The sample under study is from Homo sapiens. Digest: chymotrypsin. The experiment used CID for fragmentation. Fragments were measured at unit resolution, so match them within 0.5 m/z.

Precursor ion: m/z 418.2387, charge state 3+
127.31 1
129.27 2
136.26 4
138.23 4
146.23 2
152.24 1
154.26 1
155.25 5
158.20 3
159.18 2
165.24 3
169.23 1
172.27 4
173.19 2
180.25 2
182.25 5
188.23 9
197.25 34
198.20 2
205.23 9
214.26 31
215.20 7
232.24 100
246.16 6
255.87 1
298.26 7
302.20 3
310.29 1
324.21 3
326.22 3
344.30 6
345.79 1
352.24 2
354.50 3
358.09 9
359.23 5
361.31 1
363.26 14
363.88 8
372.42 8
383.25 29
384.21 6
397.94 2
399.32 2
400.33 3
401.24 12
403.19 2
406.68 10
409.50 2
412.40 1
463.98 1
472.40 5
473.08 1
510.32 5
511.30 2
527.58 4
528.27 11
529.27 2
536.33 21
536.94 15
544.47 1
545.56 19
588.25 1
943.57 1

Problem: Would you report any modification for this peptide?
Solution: No, none to report.

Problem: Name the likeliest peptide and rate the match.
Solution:
1. NRKESKSIKY 99%

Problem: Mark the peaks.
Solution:
y1 +Y: 182.25
b3 +NRK: 399.32
b4 +E: 528.27
b6^2+ +SK: 372.42
b8^2+ +SI: 472.40
b9^2+ +K: 536.33
b9^3+: 358.09
b7-H2O^2+: 406.68
y6^2+ or b6-H2O^2+: 363.26
b4 isotope: 529.27

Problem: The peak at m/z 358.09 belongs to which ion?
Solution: Peak m/z 358.09 -> b9^3+: the first 9 residues (NRKESKSIK), charge 3+.

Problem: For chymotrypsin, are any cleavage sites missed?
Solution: The peptide contains none.

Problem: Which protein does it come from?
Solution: Polymeric immunoglobulin receptor (PIGR, P01833), residues 374 to 383.